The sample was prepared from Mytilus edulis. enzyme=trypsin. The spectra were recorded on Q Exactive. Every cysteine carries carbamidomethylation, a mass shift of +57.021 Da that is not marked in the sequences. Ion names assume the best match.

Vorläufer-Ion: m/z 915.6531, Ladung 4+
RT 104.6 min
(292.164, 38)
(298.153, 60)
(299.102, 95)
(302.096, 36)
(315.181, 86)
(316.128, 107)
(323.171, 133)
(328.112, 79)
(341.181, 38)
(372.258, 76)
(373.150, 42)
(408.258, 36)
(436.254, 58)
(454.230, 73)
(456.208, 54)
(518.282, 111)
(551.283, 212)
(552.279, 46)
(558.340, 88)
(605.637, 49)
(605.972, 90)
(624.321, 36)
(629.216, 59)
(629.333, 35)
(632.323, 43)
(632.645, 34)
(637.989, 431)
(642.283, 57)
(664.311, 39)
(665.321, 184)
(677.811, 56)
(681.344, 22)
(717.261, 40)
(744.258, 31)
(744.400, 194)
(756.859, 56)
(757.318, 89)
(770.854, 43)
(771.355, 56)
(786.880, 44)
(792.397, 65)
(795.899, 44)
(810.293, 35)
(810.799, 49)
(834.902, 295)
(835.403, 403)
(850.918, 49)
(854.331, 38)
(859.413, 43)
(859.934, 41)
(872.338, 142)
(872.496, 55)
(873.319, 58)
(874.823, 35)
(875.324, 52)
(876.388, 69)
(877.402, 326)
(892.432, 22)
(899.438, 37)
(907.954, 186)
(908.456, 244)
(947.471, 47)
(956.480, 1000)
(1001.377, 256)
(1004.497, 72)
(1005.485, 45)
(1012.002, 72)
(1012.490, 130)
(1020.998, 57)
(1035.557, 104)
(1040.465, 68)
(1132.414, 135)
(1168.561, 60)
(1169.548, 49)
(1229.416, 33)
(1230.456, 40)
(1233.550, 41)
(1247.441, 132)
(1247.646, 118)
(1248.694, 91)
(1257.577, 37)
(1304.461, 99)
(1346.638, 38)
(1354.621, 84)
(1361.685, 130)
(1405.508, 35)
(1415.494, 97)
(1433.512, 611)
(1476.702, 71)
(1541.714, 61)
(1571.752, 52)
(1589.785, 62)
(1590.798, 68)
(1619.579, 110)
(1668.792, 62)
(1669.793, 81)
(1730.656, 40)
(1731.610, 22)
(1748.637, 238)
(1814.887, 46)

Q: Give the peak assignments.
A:
internal YK	292.164
internal DGE	302.096
internal WK	315.181
internal EW	316.128
b3-H2O	323.171
internal PDD	328.112
b3	341.181
y3	372.258
internal GEW	373.150
internal PPQI	436.254
internal PQID	454.230
b4	456.208
y8 2+	518.282
internal PPQID	551.283
y4	558.340
y15 3+	605.637
y15 3+ isotope	605.972
y10 2+	624.321
internal PDDWD	629.216
y16 3+	637.989
b5	642.283
internal PPQIDN	665.321
y11 2+	681.344
b12 2+	717.261
y6	744.400
b6	757.318
y13-NH3 2+	786.880
b13 2+	810.293
b13 2+ isotope	810.799
y14-NH3 2+	850.918
b7-H2O	854.331
b7	872.338
y7	872.496
b14 2+	874.823
b14 2+ isotope	875.324
y15-NH3 2+	899.438
y15 2+	907.954
y15 2+ isotope	908.456
y16-H2O 2+	947.471
y16 2+	956.480
b8	1001.377
y17-H2O 2+	1012.002
y17-NH3 2+	1012.490
y17 2+	1020.998
y8	1035.557
b9	1132.414
y19-H2O 2+	1169.548
b10	1247.441
y10	1247.646
b11	1304.461
y11	1361.685
a12	1405.508
b12-H2O	1415.494
b12	1433.512
y12	1476.702
y13	1589.785
y13 isotope	1590.798
b13	1619.579
b14-NH3	1731.610
b14	1748.637
y15	1814.887

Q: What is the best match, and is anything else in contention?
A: KPDDWDDEMDGEWEPPQIDNPDYKGEWKPK
Estimated probability: 99%

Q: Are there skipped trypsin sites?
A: The missed-cleavage count is 1, with no cut after K24.

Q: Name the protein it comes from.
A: Calreticulin (MEDL_18512, A0A8S3R7D4), residues 249 to 278.